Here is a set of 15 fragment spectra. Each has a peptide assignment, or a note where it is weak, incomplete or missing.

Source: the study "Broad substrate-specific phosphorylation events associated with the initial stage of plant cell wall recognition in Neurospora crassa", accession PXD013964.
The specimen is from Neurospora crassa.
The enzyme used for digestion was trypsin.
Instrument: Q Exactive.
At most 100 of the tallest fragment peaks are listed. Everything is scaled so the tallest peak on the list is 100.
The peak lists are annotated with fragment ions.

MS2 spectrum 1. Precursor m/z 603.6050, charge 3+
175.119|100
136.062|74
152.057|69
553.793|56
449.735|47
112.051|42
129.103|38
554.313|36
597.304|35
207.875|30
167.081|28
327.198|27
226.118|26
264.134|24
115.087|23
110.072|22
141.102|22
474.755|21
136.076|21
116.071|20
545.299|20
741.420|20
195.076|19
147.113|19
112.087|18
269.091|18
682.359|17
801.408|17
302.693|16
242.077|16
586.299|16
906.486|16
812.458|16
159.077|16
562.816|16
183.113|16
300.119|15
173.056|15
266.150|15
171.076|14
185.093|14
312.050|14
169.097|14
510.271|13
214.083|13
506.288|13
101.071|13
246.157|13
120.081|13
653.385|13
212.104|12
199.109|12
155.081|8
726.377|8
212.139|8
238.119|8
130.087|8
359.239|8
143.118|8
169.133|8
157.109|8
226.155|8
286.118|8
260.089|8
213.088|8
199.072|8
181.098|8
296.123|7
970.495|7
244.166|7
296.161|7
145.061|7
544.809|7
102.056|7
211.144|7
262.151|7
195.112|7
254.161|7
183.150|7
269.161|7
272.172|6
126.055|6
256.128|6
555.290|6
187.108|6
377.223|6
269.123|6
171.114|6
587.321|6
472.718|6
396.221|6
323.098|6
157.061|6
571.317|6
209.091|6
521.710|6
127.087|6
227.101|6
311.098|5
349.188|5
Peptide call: unassigned
Neutral mass: 1807.793 Da

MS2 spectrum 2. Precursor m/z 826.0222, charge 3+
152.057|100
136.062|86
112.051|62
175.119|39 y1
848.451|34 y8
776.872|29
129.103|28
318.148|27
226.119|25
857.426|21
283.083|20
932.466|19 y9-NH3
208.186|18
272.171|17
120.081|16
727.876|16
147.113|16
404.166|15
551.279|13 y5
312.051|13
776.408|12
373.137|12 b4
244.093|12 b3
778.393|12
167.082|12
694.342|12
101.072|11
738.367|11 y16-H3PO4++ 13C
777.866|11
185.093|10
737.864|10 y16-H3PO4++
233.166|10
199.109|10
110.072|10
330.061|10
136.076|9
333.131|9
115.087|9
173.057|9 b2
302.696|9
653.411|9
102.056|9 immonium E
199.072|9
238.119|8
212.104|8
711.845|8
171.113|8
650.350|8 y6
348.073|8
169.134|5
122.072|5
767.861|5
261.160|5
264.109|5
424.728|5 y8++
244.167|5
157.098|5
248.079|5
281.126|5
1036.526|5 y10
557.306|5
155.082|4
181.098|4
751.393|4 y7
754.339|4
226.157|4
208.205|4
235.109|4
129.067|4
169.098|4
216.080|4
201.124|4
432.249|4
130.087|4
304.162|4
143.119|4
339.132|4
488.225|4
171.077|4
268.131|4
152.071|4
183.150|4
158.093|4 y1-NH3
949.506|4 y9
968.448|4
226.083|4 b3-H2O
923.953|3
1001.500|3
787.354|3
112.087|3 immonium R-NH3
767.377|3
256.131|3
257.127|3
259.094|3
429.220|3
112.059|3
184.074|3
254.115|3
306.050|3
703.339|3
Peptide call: DGAEIETSTPGGS(+79.97)GTSTPTVTSSTR [30%]; or DGAEIETSTPGGSGT(+79.97)STPTVTSSTR [25%]; or DGAEIETST(+79.97)PGGSGTSTPTVTSSTR [15%]; or DGAEIETS(+79.97)TPGGSGTSTPTVTSSTR [10%]
The fragments leave the site open.
Neutral mass: 2475.045 Da

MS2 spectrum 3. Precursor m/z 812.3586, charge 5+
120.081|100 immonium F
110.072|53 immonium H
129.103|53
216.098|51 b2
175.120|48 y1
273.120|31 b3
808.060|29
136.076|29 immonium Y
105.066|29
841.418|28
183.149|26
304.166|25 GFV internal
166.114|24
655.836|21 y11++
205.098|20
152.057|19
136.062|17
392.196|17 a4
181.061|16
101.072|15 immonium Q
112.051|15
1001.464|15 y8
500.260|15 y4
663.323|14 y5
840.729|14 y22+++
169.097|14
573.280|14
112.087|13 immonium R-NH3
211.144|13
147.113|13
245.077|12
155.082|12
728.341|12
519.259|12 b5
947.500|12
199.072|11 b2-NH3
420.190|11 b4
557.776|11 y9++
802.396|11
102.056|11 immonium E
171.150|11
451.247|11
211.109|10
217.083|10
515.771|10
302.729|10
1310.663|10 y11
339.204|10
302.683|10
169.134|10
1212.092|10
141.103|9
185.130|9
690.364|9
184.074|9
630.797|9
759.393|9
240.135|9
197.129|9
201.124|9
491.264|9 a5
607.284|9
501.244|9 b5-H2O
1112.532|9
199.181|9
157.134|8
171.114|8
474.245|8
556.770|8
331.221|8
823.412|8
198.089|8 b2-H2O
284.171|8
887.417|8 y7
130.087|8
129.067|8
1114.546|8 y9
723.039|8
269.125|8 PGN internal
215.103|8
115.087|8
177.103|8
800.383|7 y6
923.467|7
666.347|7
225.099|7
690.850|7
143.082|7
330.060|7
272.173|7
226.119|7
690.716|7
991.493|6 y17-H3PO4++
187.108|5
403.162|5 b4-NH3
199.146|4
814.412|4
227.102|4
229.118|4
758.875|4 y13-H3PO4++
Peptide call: SQGFVVDEDDDNNTPGNATHSQLHS(+79.97)PVINSHYSHTR picked at isotope +2 [80%]
Neutral mass: 4056.757 Da (M+2 peak)

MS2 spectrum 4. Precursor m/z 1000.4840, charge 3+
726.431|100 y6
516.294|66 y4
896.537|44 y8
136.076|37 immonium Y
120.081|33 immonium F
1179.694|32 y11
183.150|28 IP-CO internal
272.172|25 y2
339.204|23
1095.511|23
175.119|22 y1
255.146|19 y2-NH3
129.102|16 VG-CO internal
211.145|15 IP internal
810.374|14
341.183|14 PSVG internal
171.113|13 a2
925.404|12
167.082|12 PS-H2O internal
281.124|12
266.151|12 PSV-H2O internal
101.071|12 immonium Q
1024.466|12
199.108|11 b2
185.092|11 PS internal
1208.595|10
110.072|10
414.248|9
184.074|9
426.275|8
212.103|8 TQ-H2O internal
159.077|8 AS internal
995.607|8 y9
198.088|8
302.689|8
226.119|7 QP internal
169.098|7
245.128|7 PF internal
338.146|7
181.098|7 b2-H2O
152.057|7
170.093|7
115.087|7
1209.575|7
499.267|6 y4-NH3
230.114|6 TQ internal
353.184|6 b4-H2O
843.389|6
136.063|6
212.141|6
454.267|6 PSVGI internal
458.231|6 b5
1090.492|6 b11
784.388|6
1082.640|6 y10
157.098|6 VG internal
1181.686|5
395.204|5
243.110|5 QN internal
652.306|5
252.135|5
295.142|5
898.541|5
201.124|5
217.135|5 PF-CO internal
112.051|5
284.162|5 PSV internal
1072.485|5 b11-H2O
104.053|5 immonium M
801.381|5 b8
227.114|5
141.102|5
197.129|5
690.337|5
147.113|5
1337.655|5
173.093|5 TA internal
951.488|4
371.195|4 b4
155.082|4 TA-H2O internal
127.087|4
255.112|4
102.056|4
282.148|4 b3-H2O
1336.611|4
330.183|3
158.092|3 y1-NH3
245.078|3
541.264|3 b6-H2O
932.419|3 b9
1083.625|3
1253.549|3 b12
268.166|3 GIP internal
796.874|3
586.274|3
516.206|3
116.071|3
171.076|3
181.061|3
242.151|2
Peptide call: TPTASTQNMTGYLGTS(+79.97)QPSVGIPIPFPR picked at isotope +1 [60%]; or TPTASTQNMTGYLGT(+79.97)SQPSVGIPIPFPR picked at isotope +1 [30%]; or TPTASTQNMTGY(+79.97)LGTSQPSVGIPIPFPR picked at isotope +1 [5%]
The fragments leave the site open.
Taxon: Neurospora crassa
Neutral mass: 2998.430 Da (M+1 peak)

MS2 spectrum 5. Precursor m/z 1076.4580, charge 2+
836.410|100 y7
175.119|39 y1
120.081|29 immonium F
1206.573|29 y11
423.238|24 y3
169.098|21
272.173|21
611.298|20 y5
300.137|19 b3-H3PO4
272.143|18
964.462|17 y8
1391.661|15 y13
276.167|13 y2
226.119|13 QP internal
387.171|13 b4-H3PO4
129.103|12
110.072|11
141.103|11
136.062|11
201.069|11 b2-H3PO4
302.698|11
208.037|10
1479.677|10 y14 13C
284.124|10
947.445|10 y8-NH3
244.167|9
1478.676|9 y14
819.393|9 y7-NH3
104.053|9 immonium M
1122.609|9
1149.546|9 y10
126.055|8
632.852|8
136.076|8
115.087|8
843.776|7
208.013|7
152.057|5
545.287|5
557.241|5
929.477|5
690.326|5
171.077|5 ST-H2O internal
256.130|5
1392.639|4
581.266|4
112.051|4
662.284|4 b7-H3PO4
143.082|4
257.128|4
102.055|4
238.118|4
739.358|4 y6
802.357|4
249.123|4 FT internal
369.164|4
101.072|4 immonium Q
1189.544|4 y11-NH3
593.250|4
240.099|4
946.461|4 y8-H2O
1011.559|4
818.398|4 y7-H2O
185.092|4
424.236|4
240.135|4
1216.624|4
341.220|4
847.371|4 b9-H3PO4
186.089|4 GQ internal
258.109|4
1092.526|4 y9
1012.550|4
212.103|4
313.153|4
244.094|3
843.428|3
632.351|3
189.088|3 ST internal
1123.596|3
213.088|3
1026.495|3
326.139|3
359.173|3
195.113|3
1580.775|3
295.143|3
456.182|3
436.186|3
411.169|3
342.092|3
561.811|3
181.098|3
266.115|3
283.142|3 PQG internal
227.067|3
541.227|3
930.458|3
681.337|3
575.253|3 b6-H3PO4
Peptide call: MS(+79.97)VSSTSGQGGQQPQGMFTR picked at isotope +1 [35%]; or MSVS(+79.97)STSGQGGQQPQGMFTR picked at isotope +1 [30%]; or MSVSS(+79.97)TSGQGGQQPQGMFTR picked at isotope +1 [15%]; or MSVSST(+79.97)SGQGGQQPQGMFTR picked at isotope +1 [15%]
The fragments leave the site open.
Taxon: Neurospora crassa
Neutral mass: 2150.901 Da (M+1 peak)

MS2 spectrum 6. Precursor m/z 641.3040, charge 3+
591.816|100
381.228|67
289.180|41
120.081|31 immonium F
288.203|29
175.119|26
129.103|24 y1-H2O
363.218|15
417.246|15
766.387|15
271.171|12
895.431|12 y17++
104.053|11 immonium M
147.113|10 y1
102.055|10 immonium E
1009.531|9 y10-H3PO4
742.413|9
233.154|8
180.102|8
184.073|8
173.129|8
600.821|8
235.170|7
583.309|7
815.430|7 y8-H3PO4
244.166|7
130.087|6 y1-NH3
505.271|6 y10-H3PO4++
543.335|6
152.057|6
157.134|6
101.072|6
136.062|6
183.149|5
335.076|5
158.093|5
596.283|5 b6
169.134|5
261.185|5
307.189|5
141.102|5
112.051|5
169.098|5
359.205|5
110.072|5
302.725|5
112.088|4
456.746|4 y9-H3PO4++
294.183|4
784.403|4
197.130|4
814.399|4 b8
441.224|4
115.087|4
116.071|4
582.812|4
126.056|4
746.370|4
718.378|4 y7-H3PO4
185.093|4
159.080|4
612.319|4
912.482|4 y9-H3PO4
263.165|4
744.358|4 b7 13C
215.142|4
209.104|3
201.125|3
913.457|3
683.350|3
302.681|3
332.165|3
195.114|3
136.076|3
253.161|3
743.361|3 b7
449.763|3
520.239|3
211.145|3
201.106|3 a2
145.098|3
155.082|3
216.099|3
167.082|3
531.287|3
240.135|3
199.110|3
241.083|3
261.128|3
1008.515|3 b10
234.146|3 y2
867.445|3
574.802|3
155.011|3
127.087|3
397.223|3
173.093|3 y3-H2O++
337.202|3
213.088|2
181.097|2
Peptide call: MPPVGNFAPPPSAS(+79.97)KESK picked at isotope +1 [65%]; or MPPVGNFAPPPS(+79.97)ASKESK picked at isotope +1 [25%]; or MPPVGNFAPPPSASKES(+79.97)K picked at isotope +1 [5%]
The fragments leave the site open.
Taxon: Neurospora crassa
Neutral mass: 1920.890 Da (M+1 peak)

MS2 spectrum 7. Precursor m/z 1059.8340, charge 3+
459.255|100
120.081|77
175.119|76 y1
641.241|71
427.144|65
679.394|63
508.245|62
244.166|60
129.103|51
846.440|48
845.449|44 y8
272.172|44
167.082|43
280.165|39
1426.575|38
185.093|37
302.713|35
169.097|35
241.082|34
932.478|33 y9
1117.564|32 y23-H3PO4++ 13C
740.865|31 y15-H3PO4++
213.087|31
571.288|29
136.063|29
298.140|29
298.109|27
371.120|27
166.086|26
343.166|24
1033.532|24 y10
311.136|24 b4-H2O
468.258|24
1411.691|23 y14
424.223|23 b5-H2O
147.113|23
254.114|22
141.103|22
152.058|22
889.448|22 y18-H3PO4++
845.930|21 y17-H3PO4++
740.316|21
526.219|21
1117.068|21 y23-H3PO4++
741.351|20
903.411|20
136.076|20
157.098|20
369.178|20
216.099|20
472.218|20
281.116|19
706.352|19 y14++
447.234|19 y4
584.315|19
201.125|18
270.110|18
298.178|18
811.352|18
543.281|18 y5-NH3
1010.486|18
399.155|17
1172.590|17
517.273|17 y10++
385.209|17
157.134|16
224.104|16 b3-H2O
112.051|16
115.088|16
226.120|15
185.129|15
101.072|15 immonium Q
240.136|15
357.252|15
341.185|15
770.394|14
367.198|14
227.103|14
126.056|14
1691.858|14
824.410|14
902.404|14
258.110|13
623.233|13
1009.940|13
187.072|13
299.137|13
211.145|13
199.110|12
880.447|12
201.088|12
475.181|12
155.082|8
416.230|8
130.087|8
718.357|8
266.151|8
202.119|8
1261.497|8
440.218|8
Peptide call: GSPSLSTSQPSSAISPLS(+79.97)PSGHTSPSTLSANR picked at isotope +2 [90%]
Backbone bonds with an ion: 6 of 31
Taxon: Neurospora crassa
Neutral mass: 3176.480 Da (M+2 peak)

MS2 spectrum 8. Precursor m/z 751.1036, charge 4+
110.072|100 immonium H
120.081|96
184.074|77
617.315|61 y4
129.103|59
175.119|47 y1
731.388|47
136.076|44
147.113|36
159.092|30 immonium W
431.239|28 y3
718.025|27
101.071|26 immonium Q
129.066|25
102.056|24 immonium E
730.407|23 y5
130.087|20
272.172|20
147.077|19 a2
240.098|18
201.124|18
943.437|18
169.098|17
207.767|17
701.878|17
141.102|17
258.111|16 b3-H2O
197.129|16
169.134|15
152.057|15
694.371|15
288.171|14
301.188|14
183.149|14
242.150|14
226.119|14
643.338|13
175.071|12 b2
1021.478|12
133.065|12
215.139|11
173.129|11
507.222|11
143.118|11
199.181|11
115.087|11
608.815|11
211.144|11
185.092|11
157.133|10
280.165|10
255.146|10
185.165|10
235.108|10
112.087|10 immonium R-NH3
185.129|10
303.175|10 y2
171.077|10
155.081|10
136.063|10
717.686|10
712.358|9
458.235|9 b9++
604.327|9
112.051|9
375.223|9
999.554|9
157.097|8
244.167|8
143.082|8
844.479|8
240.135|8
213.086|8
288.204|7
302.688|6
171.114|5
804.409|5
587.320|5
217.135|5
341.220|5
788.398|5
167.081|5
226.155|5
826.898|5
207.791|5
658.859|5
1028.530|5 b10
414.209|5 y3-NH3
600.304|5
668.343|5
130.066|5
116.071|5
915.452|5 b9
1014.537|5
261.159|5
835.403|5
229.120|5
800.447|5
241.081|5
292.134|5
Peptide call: SSTLDSARPLLS(+79.97)HHDTEDDLLWQQR picked at isotope +1 [35%]; or SSTLDSARPLLSHHDT(+79.97)EDDLLWQQR picked at isotope +1 [30%]; or SST(+79.97)LDSARPLLSHHDTEDDLLWQQR picked at isotope +1 [10%]; or SSTLDS(+79.97)ARPLLSHHDTEDDLLWQQR picked at isotope +1 [5%]
The fragments leave the site open.
Taxon: Neurospora crassa
Neutral mass: 3000.385 Da (M+1 peak)

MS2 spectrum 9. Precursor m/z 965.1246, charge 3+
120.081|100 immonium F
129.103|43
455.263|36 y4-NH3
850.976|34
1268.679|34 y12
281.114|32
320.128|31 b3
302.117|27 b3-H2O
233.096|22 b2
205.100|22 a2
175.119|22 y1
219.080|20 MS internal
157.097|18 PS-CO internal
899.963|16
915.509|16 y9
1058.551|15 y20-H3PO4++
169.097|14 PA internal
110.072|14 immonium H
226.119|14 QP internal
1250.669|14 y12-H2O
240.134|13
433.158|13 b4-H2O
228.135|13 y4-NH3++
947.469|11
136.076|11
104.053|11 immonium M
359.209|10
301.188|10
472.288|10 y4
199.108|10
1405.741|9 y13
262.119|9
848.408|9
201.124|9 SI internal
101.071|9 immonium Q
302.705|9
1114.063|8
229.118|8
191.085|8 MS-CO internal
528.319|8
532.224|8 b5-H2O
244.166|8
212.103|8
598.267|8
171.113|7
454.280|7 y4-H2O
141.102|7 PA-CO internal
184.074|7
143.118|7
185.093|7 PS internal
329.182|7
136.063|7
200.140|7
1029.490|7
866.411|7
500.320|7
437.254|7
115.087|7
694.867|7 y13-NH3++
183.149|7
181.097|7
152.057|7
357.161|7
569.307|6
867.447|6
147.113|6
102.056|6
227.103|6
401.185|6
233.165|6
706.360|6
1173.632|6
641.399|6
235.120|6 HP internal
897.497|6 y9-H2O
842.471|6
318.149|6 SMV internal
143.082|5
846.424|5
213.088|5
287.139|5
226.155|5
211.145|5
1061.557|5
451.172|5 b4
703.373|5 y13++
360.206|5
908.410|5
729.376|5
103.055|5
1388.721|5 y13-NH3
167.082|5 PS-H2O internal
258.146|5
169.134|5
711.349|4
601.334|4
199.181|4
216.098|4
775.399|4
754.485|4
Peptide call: TMSMVQPSSAS(+79.97)WIHPQQPAGFAPSIR picked at isotope +2 [30%]; or TMSMVQPS(+79.97)SASWIHPQQPAGFAPSIR picked at isotope +2 [30%]; or TMSMVQPSS(+79.97)ASWIHPQQPAGFAPSIR picked at isotope +2 [25%]
The fragments leave the site open.
Taxon: Neurospora crassa
Neutral mass: 2892.352 Da (M+2 peak)

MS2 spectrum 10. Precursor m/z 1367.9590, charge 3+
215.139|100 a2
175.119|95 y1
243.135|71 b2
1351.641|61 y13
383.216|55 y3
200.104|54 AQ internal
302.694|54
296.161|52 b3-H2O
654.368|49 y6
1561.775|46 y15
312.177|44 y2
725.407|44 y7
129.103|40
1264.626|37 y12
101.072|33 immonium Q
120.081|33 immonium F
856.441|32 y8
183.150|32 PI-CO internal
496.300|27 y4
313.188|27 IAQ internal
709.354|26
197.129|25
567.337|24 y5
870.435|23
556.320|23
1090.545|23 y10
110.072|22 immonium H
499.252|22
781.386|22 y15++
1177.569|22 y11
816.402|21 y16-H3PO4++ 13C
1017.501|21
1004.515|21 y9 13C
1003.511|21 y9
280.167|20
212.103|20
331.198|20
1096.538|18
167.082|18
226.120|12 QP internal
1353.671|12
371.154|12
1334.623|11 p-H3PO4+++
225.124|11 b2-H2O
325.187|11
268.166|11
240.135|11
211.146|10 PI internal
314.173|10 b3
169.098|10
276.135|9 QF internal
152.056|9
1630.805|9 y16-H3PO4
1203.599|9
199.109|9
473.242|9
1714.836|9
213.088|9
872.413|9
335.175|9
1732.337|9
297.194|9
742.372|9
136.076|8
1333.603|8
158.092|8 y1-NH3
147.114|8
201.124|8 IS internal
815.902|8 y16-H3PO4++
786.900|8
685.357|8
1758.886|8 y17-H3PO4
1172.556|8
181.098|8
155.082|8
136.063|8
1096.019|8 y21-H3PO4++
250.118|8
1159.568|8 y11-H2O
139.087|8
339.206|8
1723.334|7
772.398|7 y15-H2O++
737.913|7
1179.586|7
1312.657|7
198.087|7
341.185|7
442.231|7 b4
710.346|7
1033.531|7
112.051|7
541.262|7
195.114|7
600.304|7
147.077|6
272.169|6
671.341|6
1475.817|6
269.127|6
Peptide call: EIAQPT(+79.97)GDKTAAQFSVSPSTFQS(+79.97)PISSSSFMASALAHR picked at isotope +2 [35%]; or EIAQPTGDKT(+79.97)AAQFSVSPSTFQS(+79.97)PISSSSFMASALAHR picked at isotope +2 [30%]; or EIAQPTGDKTAAQFSVS(+79.97)PSTFQS(+79.97)PISSSSFMASALAHR picked at isotope +2 [10%]; or EIAQPTGDKTAAQFS(+79.97)VSPSTFQS(+79.97)PISSSSFMASALAHR picked at isotope +2 [5%]
The fragments leave the site open.
Taxon: Neurospora crassa
Neutral mass: 4100.855 Da (M+2 peak)

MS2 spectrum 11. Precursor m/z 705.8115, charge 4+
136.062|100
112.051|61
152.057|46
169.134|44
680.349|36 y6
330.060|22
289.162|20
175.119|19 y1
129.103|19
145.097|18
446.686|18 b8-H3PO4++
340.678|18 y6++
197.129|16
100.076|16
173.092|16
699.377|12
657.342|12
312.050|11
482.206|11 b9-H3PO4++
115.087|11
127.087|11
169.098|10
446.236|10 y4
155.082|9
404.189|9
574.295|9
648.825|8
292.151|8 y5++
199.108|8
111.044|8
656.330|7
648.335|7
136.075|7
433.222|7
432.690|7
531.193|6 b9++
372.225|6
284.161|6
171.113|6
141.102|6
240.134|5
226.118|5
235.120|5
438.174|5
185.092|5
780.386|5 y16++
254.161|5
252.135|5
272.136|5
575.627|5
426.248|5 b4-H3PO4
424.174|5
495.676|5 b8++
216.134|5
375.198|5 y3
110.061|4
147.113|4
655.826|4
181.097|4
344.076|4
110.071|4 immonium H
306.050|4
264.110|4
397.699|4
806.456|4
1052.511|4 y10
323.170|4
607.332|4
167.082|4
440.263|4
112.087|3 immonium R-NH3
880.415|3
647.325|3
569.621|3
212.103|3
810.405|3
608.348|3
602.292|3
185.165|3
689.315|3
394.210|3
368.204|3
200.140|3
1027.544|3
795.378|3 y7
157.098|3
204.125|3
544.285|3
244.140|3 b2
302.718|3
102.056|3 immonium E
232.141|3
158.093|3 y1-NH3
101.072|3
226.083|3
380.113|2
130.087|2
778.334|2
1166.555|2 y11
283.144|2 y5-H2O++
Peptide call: RSS(+79.97)LAS(+79.97)NNAAAGPGPAANGSLDPHAAER picked at isotope +1 [85%]; or RS(+79.97)SLAS(+79.97)NNAAAGPGPAANGSLDPHAAER picked at isotope +1 [10%]
The fragments leave the site open.
Backbone bonds with an ion: 12 of 27
Taxon: Neurospora crassa
Neutral mass: 2819.217 Da (M+1 peak)

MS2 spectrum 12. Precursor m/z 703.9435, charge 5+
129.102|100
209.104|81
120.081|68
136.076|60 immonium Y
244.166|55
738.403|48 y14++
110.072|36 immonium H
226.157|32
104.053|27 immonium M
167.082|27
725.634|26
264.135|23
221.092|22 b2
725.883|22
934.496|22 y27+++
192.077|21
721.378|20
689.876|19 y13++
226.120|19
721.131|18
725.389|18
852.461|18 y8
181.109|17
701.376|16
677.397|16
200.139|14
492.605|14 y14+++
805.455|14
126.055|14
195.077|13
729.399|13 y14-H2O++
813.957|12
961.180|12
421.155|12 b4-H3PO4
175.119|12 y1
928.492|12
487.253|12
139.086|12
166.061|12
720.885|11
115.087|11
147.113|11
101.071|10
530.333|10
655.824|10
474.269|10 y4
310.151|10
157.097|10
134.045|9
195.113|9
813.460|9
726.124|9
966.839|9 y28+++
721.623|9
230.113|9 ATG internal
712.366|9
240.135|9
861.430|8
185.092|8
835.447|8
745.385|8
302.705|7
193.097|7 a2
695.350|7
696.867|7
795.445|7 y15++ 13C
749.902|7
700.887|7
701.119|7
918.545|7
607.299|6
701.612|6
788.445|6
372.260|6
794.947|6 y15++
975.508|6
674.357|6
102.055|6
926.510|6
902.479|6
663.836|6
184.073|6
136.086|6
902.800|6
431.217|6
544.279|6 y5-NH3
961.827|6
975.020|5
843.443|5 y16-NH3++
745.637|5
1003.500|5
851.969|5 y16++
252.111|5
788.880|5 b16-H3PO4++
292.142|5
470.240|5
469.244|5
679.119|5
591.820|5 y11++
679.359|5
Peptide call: YGMS(+79.97)PPPSATGSRPAHHNLPPVSSRPPPSPTTR picked at isotope +2 [70%]; or YGMSPPPS(+79.97)ATGSRPAHHNLPPVSSRPPPSPTTR picked at isotope +2 [5%]; or YGMSPPPSATGS(+79.97)RPAHHNLPPVSSRPPPSPTTR picked at isotope +2 [5%]
The fragments leave the site open.
Taxon: Neurospora crassa
Neutral mass: 3514.681 Da (M+2 peak)

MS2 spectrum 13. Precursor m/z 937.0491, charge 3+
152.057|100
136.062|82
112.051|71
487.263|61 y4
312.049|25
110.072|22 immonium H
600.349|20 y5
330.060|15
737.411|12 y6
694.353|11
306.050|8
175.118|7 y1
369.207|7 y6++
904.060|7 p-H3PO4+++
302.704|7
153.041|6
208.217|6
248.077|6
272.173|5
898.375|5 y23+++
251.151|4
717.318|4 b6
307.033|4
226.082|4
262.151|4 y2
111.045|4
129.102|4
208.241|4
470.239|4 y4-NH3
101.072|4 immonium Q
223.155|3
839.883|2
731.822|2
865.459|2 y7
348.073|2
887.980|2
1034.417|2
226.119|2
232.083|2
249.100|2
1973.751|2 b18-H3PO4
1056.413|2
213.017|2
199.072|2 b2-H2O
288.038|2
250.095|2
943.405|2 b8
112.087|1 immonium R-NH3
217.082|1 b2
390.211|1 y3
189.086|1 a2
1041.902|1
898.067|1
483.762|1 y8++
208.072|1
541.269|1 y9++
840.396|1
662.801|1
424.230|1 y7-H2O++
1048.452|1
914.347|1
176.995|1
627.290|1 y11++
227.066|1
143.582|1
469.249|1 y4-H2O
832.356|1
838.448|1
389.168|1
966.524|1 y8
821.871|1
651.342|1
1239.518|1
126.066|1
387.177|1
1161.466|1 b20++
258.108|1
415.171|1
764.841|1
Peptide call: DTQESRPES(+79.97)ENDSGDDTQHLPQSR picked at isotope +1 [50%]; or DTQESRPESENDS(+79.97)GDDTQHLPQSR picked at isotope +1 [40%]; or DTQESRPES(+79.97)EN(+0.98)DSGDDTQHLPQSR [10%]
Taxon: Neurospora crassa
Neutral mass: 2808.125 Da (M+1 peak)

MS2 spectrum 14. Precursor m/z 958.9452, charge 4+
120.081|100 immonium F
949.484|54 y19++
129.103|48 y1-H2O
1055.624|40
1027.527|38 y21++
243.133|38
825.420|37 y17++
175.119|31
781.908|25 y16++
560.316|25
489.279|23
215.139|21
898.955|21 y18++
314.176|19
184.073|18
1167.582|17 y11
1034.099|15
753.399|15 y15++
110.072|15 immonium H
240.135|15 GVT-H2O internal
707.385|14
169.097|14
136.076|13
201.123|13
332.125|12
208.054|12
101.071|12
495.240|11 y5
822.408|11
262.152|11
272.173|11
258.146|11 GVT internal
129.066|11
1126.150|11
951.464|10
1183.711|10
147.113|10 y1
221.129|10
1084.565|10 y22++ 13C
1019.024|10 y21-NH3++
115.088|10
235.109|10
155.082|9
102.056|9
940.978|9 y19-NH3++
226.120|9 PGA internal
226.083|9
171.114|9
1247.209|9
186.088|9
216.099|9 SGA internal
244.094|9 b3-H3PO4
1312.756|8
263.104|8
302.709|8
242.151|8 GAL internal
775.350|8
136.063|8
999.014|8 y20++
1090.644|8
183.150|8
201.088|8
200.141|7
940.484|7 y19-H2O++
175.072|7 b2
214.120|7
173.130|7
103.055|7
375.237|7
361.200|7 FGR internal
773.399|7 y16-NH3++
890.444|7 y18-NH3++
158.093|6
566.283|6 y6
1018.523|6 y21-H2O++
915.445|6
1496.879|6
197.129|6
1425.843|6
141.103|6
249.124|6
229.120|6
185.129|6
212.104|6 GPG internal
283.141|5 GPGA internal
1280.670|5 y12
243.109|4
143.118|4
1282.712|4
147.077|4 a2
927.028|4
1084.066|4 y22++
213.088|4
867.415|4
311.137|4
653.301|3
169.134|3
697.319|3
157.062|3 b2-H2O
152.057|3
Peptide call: SSS(+79.97)FDFGRPGSSASSGALGVTFSGPGALPRPNHASSSSK picked at isotope +1 [30%]; or SSSFDFGRPGS(+79.97)SASSGALGVTFSGPGALPRPNHASSSSK picked at isotope +1 [15%]; or SSSFDFGRPGSS(+79.97)ASSGALGVTFSGPGALPRPNHASSSSK picked at isotope +1 [15%]; or SSSFDFGRPGSSAS(+79.97)SGALGVTFSGPGALPRPNHASSSSK picked at isotope +1 [10%]
The fragments leave the site open.
Neutral mass: 3831.752 Da (M+1 peak)

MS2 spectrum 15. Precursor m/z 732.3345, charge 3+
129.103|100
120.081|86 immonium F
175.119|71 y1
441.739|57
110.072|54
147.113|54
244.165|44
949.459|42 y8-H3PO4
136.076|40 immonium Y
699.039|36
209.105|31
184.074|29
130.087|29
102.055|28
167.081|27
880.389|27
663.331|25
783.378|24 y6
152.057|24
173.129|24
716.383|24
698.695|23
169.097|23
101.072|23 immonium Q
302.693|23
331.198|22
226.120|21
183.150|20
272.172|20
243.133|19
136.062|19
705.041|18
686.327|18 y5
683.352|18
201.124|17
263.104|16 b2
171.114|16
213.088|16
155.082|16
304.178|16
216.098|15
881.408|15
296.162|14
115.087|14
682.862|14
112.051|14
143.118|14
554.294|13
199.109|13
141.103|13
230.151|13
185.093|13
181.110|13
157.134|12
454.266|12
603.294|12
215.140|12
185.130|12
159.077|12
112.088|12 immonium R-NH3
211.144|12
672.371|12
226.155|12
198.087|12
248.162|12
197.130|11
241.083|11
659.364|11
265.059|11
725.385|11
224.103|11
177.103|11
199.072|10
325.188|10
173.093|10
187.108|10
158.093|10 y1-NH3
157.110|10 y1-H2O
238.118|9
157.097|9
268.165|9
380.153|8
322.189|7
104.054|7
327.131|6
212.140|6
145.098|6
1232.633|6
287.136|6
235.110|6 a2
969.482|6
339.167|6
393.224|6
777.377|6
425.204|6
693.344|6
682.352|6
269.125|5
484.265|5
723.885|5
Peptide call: FDLSPTGTGSALPS(+79.97)PGQYYR picked at isotope +1 [40%]
Neutral mass: 2193.982 Da (M+1 peak)